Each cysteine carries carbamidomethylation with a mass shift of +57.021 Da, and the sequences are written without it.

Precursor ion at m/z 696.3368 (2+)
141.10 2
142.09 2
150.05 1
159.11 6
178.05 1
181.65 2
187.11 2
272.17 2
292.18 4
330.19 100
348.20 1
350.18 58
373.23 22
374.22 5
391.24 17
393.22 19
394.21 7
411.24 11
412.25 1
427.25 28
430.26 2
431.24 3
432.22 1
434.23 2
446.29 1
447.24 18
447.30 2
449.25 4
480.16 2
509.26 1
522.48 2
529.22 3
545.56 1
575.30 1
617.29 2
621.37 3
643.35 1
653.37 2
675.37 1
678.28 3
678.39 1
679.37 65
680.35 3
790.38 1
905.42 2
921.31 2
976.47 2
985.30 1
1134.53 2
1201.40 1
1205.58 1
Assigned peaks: {"159.11": "a_2", "187.11": "b_2", "434.23": "y_4", "675.37": "y_7", "790.38": "y_8", "905.42": "y_9", "976.47": "y_10", "1134.53": "y_12", "1205.58": "y_13"}
Likeliest peptide: SVAGTADDAAVEGTK, probability 90%
Molecular formula: C56H94N16O25
Calculated monoisotopic mass: 1390.6576 Da
Precursor mass error: +1.0 ppm
Protein match: D-alanyl-D-alanine carboxypeptidase DacB1 (dacB1, O53380)
Location: 140-154
Taxon: Mycobacterium tuberculosis
Neutral mass: 1390.659 Da

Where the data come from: Species sampled: Mycobacterium tuberculosis H37Rv. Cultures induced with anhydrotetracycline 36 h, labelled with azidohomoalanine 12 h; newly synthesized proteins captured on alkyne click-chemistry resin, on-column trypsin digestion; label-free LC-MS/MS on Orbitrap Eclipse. The enzyme used for digestion was trypsin. Acquisition was done on Orbitrap Eclipse.